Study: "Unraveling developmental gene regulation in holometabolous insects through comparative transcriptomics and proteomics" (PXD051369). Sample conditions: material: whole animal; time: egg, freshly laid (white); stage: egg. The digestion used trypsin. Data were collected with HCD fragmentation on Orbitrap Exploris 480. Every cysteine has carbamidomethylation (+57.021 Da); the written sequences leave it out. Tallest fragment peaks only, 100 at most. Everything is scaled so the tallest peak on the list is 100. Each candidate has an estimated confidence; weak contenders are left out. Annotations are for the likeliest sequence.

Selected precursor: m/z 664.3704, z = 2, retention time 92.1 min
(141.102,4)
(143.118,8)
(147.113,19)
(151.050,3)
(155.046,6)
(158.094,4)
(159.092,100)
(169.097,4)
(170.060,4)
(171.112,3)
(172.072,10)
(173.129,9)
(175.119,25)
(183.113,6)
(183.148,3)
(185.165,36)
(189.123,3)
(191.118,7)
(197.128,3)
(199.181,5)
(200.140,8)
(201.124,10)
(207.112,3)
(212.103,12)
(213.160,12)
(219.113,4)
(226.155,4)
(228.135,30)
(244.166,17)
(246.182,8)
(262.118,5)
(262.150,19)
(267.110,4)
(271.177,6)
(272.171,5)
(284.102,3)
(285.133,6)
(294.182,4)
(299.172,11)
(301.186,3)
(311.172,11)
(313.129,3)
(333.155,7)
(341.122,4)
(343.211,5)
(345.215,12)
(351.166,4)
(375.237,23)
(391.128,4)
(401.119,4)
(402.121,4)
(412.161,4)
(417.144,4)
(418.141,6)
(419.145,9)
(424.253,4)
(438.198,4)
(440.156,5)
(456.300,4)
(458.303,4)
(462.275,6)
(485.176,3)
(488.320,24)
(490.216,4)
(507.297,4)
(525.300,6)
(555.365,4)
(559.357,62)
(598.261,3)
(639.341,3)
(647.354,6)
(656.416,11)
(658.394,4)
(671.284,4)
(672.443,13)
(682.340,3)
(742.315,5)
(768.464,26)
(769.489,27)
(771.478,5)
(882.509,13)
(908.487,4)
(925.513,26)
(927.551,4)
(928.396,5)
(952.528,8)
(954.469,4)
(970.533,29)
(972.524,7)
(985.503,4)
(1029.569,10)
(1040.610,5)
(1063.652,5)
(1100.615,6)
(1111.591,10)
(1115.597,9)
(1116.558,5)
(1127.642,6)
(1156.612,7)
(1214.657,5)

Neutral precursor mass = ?
By the relation M = (m/z − 1.00728) × 2, M is 1326.726 Da.

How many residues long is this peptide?
13 residues long.

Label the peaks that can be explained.
147.113 is y1 +K, 244.166 is y2 +P, 345.215 is y3 +T, 458.303 is y4 +L, 768.464 is y7 +PNV, 882.509 is y8 +N, 1029.569 is y9 +F, 1100.615 is y10 +A, 228.135 is b3 +GGI, 299.172 is b4 +A, 226.155 is y2-H2O, 200.140 is a3, 271.177 is a4

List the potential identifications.
#1 GGIAFNPNVLTPK (99%)
Another precursor seems to contribute: LSSDGVLTVIAPR [z=2] - 175.119 is y1, 201.124 is b2, 272.171 is y2, 343.211 is y3, 555.365 is y5, 656.416 is y6, 1040.610 is y10, 1127.642 is y11